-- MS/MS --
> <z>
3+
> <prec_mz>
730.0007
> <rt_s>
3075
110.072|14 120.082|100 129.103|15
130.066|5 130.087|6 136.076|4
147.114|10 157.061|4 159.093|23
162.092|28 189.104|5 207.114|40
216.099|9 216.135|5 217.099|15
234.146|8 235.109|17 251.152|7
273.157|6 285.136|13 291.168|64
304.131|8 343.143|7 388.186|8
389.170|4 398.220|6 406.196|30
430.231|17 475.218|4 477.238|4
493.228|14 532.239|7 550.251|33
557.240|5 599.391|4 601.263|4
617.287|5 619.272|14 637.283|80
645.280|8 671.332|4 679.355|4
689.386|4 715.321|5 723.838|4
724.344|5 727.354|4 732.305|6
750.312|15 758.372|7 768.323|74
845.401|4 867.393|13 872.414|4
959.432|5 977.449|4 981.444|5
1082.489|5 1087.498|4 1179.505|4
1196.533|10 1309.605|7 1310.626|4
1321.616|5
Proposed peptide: FSSSWFHLNTNVMSGSN[Deamidated]GSK, firm, 99%
Modified residues: deamidation on N17
Formula: C95H138N26O32S
Calculated monoisotopic mass: 2186.9691 Da
Mass error: +5.1 ppm
Bonds covered: 15 of 19
Protein match: ADP-ribose pyrophosphatase, mitochondrial (NUDT9, Q9BW91)
Taxon: Homo sapiens
Order not shown by the fragments: F1-S2, S3-F6
Annotation:
m/z 147.114: y1
m/z 234.146: y2
m/z 291.168: y3
m/z 406.196: y4
m/z 493.228: y5
m/z 550.251: y6
m/z 637.283: y7
m/z 768.323: y8
m/z 867.393: y9
m/z 981.444: y10
m/z 1082.489: y11
m/z 1196.533: y12
m/z 1309.605: y13
m/z 723.838: y14++
m/z 977.449: y18++
m/z 235.109: b2
m/z 1321.616: b11
m/z 129.103: y1-H2O
m/z 130.087: y1-NH3
m/z 216.135: y2-H2O
m/z 273.157: y3-H2O
m/z 388.186: y4-H2O
m/z 389.170: y4-NH3
m/z 475.218: y5-H2O
m/z 532.239: y6-H2O
m/z 619.272: y7-H2O
m/z 750.312: y8-H2O
m/z 1179.505: y12-NH3
m/z 715.321: y14-NH3++
m/z 217.099: b2-H2O
m/z 304.131: b3-H2O
m/z 207.114: a2
m/z 216.099: int(NT)
m/z 251.152: int(HL)
m/z 285.136: int(FH)
m/z 398.220: int(FHL)
m/z 110.072: immonium H
m/z 120.082: immonium F
m/z 159.093: immonium W
m/z 724.344: y14++ M+1

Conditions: Taxonomy: Homo sapiens. Which fragmentation method? HCD.